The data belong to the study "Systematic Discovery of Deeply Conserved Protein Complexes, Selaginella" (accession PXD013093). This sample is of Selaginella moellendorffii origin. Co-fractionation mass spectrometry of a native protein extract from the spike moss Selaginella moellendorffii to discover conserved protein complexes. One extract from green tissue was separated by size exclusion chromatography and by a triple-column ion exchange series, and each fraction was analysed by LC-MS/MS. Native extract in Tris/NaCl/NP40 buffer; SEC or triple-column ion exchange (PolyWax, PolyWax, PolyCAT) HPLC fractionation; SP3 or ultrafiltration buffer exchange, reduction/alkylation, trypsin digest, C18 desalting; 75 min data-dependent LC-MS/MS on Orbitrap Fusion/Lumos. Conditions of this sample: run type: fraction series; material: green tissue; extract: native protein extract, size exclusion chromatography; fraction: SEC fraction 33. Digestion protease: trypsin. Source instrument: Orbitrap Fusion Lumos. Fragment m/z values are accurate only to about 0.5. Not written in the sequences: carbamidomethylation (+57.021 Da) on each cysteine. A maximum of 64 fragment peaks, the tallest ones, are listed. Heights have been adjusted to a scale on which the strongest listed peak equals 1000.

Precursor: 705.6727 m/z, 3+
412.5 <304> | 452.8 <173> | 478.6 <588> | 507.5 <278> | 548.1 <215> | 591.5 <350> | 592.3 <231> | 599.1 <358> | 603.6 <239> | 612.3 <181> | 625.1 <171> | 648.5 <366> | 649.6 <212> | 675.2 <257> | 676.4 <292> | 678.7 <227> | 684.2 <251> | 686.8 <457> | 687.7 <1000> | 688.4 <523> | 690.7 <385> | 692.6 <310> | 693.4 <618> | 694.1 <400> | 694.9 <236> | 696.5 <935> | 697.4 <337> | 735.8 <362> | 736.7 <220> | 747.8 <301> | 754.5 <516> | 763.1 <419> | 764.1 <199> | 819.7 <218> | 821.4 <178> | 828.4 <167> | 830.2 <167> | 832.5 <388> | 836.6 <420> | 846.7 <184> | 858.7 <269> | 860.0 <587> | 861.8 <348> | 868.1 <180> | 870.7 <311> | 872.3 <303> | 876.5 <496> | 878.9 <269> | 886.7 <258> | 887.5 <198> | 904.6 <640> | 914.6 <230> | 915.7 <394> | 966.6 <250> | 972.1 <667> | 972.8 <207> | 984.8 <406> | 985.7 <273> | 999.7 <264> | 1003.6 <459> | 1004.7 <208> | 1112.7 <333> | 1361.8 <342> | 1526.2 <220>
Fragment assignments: y16++ 972.1, b9 904.6, y3 478.6, y5 754.5, b10 1003.6, b14++ 763.1, y7 984.8, y15++ 915.7, y11++ 690.7, y4 591.5, b13 1361.8, y8 1112.7, y7 13C 985.7, y7-H2O 966.6, b15++ 819.7, b10 13C 1004.7, b9++ 452.8
Putative IDs:
  ATIGDYDPAVQDDYLLW(kyn)R, fairly high
Elemental formula: C95H139N23O32; Monoisotopic mass: 2113.9956 Da; Share of listed intensity explained: 30%; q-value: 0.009; Precursor neutral mass: 2113.996 Da; Stretches of unproven order: A1-T2, G4-D7, P8-A9, L16-R18